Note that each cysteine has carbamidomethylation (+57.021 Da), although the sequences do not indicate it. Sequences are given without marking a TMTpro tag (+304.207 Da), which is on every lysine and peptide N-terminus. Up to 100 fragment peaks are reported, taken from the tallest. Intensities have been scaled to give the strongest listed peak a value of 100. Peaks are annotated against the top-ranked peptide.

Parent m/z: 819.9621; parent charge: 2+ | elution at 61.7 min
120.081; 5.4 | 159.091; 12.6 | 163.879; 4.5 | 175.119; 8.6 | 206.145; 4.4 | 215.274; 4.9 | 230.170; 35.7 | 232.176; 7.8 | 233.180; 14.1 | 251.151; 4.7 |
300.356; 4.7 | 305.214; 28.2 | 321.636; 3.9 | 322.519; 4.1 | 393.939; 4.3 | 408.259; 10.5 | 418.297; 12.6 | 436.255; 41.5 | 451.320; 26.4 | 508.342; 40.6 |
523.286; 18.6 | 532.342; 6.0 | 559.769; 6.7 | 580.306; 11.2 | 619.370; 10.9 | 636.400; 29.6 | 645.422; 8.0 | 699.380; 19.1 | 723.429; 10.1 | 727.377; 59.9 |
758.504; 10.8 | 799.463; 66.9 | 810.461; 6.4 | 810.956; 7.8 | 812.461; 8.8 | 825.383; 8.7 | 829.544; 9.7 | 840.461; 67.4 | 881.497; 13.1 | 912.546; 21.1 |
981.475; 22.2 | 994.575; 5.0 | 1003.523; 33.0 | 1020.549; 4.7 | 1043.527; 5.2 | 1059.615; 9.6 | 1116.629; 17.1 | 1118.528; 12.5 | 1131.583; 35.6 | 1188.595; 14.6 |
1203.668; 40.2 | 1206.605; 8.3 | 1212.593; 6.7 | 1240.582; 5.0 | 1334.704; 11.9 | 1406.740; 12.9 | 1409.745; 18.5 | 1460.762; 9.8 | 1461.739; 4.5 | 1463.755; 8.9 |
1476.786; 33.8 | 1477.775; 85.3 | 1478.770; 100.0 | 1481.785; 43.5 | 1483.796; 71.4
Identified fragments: F immonium at 120.08, cleaved tag at 305.21, a1 at 408.26, b1 at 436.26, y1 at 451.32, y2 at 508.34, b2 at 523.29, b3 at 580.31, y3-NH3 at 619.37, y3 at 636.40, a4 at 699.38, b4 at 727.38, y4 at 799.46, prec-H2O 2+ at 810.96, a5 at 812.46, b5 at 840.46, y5 at 912.55, b6 at 1003.52, y6 at 1059.62, y7 at 1116.63, b7 at 1131.58, b8 at 1188.60, y8 at 1203.67
Match: MSGFIYQGK
Probability: 99%
PTMs: only the fixed ones
Monoisotopic mass: 1637.9096 Da
Precursor error: +0.0 ppm
Intensity explained: 48%
Bonds covered: 8 of 8
From protein: Rho guanine nucleotide exchange factor 7 (Arhgef7, Q9ES28)
Residues: 496-504
Stretches of unproven order: none

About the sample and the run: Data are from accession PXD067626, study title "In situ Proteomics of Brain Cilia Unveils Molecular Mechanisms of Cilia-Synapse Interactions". The sample was obtained from Mus musculus. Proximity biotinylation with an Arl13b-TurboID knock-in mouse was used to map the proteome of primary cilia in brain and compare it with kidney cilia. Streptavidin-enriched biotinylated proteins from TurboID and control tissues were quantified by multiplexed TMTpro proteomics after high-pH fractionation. Protease used: trypsin. The fragments were produced by HCD.